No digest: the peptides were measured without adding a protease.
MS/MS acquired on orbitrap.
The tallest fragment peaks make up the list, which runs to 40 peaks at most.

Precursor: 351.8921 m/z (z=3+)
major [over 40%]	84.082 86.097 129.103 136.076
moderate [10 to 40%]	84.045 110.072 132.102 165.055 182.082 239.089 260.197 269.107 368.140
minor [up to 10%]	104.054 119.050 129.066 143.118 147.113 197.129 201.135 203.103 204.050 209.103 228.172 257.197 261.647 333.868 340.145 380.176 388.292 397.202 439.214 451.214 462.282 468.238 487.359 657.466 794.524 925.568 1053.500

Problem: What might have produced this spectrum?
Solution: KMHAVVKKL
Est. probability: 99%

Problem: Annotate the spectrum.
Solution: 84.082 Imm-K-NH3, 86.097 Imm-L/I, 110.072 Imm-H, 260.197 y2, 132.102 y1, 487.359 y4, 380.176 b3-NH3, 451.214 b4-NH3, 388.292 y3, 925.568 y8, 340.145 int(MHA), 468.238 b4, 397.202 b3, 794.524 y7, 104.054 Imm-M, 439.214 int(MHAV), 657.466 y6